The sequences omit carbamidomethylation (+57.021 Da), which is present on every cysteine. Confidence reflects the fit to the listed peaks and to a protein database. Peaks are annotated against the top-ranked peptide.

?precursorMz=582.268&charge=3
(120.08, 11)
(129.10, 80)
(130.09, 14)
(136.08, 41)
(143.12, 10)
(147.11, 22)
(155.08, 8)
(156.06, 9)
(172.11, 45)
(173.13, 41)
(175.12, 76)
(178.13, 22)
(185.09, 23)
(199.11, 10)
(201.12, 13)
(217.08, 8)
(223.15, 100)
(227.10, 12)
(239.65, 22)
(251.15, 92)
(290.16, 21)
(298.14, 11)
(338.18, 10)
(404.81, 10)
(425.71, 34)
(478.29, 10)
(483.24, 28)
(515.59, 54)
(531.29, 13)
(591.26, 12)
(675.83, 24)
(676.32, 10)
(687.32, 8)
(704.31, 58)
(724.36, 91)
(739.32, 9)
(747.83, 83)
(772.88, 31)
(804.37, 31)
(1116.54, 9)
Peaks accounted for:
immonium F	120.08
internal LS-CO	173.13
y1	175.12
internal SP	185.09
internal PE-CO	199.11
internal LS	201.12
internal ES	217.08
a2	223.15
internal PE	227.10
y3²⁺	239.65
b2	251.15
b3	338.18
y6²⁺	425.71
y3	478.29
y9²⁺	591.26
y11²⁺	704.31
y12-NH3²⁺	739.32
y12²⁺	747.83
y13²⁺	804.37
First choice: HLSPESEDEQDFRR (very strong, 99%)
Modifications: none; Theoretical neutral mass: 1743.7812 Da; Bond coverage: 7 of 13; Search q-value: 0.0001; Protein: Uncharacterized protein (PHATRDRAFT_46336, B7G0V7); Order not fixed by the main ion series: P4-E5, S6-D8, E9-D11, F12-R13

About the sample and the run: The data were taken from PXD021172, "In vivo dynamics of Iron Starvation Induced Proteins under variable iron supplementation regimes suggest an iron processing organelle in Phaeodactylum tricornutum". The sample was obtained from Phaeodactylum tricornutum. Sample details: material: cells. The peptides come from proteins digested with trypsin. Measured on Q Exactive Plus.